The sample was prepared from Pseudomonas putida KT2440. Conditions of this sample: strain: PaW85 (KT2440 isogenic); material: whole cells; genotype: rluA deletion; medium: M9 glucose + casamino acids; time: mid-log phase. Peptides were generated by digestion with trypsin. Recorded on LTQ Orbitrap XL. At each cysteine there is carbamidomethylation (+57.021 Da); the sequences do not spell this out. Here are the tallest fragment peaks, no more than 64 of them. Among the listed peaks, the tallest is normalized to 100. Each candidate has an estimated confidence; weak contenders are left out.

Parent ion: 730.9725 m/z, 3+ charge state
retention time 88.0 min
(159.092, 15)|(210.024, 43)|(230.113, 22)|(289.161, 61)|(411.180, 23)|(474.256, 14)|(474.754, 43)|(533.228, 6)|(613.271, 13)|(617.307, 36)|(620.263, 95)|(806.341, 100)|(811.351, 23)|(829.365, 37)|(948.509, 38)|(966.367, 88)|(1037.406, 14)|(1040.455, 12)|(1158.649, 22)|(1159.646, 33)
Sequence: LCHPYASPNNACWSEDNR [high, 99%]
Calculated monoisotopic mass: 2189.9007 Da
Precursor mass error: -2.3 ppm
Cleavages seen: 9 of 17
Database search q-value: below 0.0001
Annotated peaks: 159.092 (Imm-W) | 289.161 (y2+) | 411.180 (b3+) | 533.228 (y4+) | 613.271 (b11++) | 620.263 (y5+) | 806.341 (y6+) | 811.351 (b7-H2O+) | 829.365 (b7+) | 966.367 (y7+) | 1037.406 (y8+) | 1040.455 (b9+)